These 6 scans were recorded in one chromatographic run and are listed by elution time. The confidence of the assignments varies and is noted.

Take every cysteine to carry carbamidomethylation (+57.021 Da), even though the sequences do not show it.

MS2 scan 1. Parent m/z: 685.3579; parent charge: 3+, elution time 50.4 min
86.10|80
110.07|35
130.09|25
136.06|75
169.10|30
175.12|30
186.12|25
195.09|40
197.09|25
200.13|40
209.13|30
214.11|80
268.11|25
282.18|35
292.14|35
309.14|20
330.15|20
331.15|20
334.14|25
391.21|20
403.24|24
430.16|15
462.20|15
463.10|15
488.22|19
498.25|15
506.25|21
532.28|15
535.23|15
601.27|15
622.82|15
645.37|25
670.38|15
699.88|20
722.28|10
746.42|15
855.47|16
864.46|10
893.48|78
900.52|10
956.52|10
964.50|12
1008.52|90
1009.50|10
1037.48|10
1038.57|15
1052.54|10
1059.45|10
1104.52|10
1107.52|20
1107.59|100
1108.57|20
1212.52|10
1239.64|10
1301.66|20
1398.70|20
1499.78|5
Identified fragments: 175.12 -> y1; 403.24 -> y3; 532.28 -> y4; 645.37 -> y5; 746.42 -> y6; 893.48 -> y7; 1008.52 -> y8; 1107.59 -> y9; 622.82 -> y10++; 1301.66 -> y11; 1398.70 -> y12; 699.88 -> y12++; 1499.78 -> y13; 864.46 -> y15++; 214.11 -> b2; 855.47 -> y15-H2O++; 197.09 -> b2-NH3; 186.12 -> a2; 195.09 -> internal-GH; 506.25 -> internal-PGHVD; 86.10 -> imm L/I
Best hit: VNIIDTPGHVDFTIEVER, confident, 99%

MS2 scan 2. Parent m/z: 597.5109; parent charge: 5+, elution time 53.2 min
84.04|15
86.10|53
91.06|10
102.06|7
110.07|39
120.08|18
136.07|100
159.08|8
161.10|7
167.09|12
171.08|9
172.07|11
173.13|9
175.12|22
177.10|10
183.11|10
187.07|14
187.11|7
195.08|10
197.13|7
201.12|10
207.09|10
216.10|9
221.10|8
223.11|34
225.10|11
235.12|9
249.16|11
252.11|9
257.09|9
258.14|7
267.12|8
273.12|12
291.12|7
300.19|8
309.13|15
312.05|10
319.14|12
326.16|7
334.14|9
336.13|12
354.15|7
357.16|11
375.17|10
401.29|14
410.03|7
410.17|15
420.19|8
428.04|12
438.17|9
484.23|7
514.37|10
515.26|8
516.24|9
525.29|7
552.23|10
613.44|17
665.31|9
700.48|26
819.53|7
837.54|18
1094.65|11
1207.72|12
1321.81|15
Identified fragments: 175.12 -> y1; 401.29 -> y3; 514.37 -> y4; 613.44 -> y5; 700.48 -> y6; 837.54 -> y7; 1094.65 -> y9; 1207.72 -> y10; 819.53 -> y7-H2O; 197.13 -> b2-H2O; 515.26 -> b5-H2O; 516.24 -> b5-NH3; 273.12 -> internal-TNG; 300.19 -> internal-SVI; 309.13 -> internal-GHN; 319.14 -> internal-NGF; 334.14 -> internal-GFE; 420.19 -> internal-TNGF; 438.17 -> internal-EGHN; 84.04 -> imm E-H2O; 86.10 -> imm L/I; 102.06 -> imm E; 110.07 -> imm H; 120.08 -> imm F
Best hit: LTNGFEVTSYIGGEGHNLQEHSVILIR, probable, 90%

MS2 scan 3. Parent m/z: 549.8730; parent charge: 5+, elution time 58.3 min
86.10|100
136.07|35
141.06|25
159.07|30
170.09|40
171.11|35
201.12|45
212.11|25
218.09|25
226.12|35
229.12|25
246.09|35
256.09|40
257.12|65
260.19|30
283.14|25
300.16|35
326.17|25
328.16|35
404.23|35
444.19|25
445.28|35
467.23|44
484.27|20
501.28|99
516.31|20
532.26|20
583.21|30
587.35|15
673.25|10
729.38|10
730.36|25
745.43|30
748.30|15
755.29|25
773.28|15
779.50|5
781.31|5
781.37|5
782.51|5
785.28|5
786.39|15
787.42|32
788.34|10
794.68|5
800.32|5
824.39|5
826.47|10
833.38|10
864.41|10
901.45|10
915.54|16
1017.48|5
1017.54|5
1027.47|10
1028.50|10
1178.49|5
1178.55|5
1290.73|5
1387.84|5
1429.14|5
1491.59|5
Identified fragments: 404.23 -> y3; 501.28 -> y4; 729.38 -> y6; 786.39 -> y7; 901.45 -> y8; 246.09 -> b2; 218.09 -> a2; 328.16 -> internal-GAAQ; 86.10 -> imm L/I
Best hit: NMITGAAQM[Oxidation]DGAILVVAATDGPMPQTR, possible, 50%; alternatively NM[Oxidation]ITGAAQMDGAILVVAATDGPMPQTR, unlikely, 5%; alternatively anything else, possible, 45%

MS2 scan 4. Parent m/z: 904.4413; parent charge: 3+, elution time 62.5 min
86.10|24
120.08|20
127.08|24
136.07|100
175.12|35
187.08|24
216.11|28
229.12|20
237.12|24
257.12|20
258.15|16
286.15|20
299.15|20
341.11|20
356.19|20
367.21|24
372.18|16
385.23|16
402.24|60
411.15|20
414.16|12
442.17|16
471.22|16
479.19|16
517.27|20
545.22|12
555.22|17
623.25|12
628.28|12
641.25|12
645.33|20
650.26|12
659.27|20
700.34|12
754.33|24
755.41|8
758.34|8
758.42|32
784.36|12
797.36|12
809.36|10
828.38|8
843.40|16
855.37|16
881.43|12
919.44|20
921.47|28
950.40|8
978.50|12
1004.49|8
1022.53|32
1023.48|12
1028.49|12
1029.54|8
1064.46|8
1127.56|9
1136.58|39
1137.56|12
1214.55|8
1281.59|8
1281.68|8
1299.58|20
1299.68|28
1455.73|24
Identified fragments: 175.12 -> y1; 402.24 -> y3; 517.27 -> y4; 645.33 -> y5; 758.42 -> y6; 921.47 -> y7; 1022.53 -> y8; 1136.58 -> y9; 1299.68 -> y10; 1455.73 -> y12; 286.15 -> b2; 385.23 -> y3-NH3; 1004.49 -> y8-H2O; 1281.59 -> y10-H2O; 855.37 -> b9-H2O; 257.12 -> internal-AQG; 356.19 -> internal-AQGV; 471.22 -> internal-IQDN; 86.10 -> imm L/I
Best hit: VWTGGGDEAALAQGVYNTYIQDNLR, probable, 90%

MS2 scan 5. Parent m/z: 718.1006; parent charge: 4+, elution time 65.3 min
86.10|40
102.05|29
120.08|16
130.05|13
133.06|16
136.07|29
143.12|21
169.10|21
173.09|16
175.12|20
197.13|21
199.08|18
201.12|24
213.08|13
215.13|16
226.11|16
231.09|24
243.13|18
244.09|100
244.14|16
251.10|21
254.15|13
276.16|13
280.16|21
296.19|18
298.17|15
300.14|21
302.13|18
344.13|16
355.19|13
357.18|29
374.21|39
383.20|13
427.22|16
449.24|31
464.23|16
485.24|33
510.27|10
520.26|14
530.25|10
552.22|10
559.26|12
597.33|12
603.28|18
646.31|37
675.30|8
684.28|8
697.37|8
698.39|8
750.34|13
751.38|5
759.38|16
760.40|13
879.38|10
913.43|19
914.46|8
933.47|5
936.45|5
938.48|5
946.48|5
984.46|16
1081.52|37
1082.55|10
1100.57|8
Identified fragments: 175.12 -> y1; 374.21 -> y3; 603.28 -> y5; 913.43 -> y7; 984.46 -> y8; 1081.52 -> y9; 173.09 -> b2; 302.13 -> b3; 750.34 -> b7; 879.38 -> b8; 357.18 -> y3-NH3; 938.48 -> y17-H2O++; 675.30 -> b6-H2O; 298.17 -> internal-PVT; 427.22 -> internal-EPVT; 597.33 -> internal-PVTEAV; 86.10 -> imm L/I; 102.05 -> imm E; 120.08 -> imm F
Best hit: TAEDYLGEPVTEAVITVPAYFNDAQR, probable, 90%

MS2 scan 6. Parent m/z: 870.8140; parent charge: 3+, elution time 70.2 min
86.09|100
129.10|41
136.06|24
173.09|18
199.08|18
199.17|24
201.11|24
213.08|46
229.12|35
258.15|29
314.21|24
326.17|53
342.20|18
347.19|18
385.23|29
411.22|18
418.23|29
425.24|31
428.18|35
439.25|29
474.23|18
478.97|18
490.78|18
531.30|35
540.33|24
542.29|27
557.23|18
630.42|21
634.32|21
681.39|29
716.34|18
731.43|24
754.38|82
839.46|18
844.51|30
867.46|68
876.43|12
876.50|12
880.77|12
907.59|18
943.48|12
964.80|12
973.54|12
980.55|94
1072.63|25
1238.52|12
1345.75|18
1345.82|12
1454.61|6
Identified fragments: 347.19 -> y3; 418.23 -> y4; 531.30 -> y5; 731.43 -> y7; 844.51 -> y8; 973.54 -> y9; 1072.63 -> y10; 1345.75 -> y13; 754.38 -> b8; 867.46 -> b9; 980.55 -> b10; 490.78 -> b10++; 129.10 -> y1-H2O; 258.15 -> y2-H2O; 425.24 -> b9-H2O++; 839.46 -> a9; 173.09 -> internal-AT; 213.08 -> internal-PD; 229.12 -> internal-DL; 314.21 -> internal-ITV; 326.17 -> internal-PDL; 342.20 -> internal-DLI; 439.25 -> internal-PDLI; 86.09 -> imm L/I
Best hit: DAGGKPDLILIATGSEVEITVLAAEK, likely, 65%; alternatively DAGGKPDLLLIATGSEVEITVLAAEK, unlikely, 20%

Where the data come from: Phosphoproteomic-style LC-MS/MS runs of what is probably Klebsiella pneumoniae, with peptides enriched by hydroxy acid-modified metal oxide chromatography (HAMMOC). Runs include enriched samples, a precipitate fraction and a magA-labelled sample set, each in duplicate. Phosphopeptide enrichment by HAMMOC (hydroxy acid-modified metal oxide chromatography) followed by LC-MS/MS; some runs analyse a precipitate fraction. Proteins were proteolysed with trypsin.